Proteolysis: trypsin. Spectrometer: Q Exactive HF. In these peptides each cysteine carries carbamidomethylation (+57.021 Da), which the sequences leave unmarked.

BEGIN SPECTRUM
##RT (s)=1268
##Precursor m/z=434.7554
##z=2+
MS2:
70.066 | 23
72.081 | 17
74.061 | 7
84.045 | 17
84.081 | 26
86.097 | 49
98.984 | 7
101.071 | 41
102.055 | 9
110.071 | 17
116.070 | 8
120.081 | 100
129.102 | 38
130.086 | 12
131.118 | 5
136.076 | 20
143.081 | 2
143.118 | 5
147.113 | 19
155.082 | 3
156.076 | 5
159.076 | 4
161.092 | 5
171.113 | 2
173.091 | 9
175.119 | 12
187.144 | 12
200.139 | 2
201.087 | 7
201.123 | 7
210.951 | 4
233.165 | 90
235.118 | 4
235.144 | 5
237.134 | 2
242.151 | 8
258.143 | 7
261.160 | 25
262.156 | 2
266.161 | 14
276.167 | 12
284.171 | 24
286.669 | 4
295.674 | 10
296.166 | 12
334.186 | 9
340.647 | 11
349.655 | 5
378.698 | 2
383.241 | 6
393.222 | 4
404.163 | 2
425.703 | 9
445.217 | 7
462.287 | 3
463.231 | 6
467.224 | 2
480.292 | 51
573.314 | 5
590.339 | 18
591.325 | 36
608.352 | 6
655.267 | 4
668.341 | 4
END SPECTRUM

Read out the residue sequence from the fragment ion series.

With m/z 434.7554 and charge 2+, the precursor has a neutral mass of 867.496 Da.

Take water plus a proton (19.018) as the start and read the y series from the C-terminus:
y1 147.113: +128.095 = K
y2 284.171: +137.058 = H
y3 383.241: +99.070 = V
y4 480.292: +97.051 = P
y5 608.352: +128.060 = Q
From the last y ion to the intact peptide (MH+): 260.15 = a gap that may be F + L/I (this step gives no order)

Together the steps give [260.15]QPVHK, with each open stretch written as its mass.

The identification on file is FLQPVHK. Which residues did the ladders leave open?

The gap of 260.15 is FL, calculated 260.152.
Its calculated mass is 867.497 Da, and the precursor gives 867.496.

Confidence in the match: 99%
Interpreted peaks: 70.066 P immonium | 72.081 V immonium | 84.045 Q-NH3 immonium | 84.081 K-NH3 immonium | 86.097 L/I immonium | 101.071 Q immonium | 110.071 H immonium | 120.081 F immonium | 129.102 y1-H2O | 130.086 y1-NH3 | 147.113 y1 | 233.165 a2 | 237.134 int(VH) | 242.151 int(LQ) | 261.160 b2 | 266.161 y2-H2O | 284.171 y2 | 296.166 y5-NH3 2+ | 334.186 int(PVH) | 383.241 y3 | 480.292 y4 | 591.325 y5-NH3 | 608.352 y5